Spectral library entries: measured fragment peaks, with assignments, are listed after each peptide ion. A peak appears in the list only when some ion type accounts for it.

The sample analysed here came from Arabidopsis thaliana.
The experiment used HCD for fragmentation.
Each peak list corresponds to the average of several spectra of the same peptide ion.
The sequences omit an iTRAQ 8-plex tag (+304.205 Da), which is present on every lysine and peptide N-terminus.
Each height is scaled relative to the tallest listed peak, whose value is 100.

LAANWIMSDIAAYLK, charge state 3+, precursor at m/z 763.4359
104.052 24 imm M; 136.075 31 imm Y; 159.091 69 imm W;
418.291 48 b1; 451.312 60 y1; 489.329 44 b2;
560.367 29 b3; 564.395 19 y2; 674.408 100 b4;
860.487 74 b5; 973.568 27 b6
How sure: 99%

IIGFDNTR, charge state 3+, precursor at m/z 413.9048
158.092 19 y1-NH3; 171.112 4 int. IG; 175.118 43 y1;
177.102 51 int. GF-CO; 188.102 5 int. NT-CO; 198.087 4 int. NT-H2O;
202.081 2 int. DN-CO; 205.097 8 int. GF; 216.097 7 int. NT;
230.077 8 int. DN; 235.107 3 int. FD-CO; 258.156 12 y2-H2O;
259.139 16 y2-NH3; 263.102 7 int. FD; 276.166 13 y2;
305.209 22 cleaved tag; 313.113 3 int. DNT-H2O; 320.123 8 int. GFD;
331.123 4 int. DNT; 372.198 7 y3-H2O; 373.182 18 y3-NH3;
390.208 64 y3; 390.298 23 a1; 418.293 100 b1;
488.208 7 y4-NH3; 505.235 39 y4; 531.376 4 b2;
588.398 3 b3; 652.304 13 y5; 692.301 4 y6-NH3;
709.326 54 y6; 822.409 6 y7
How sure: 99%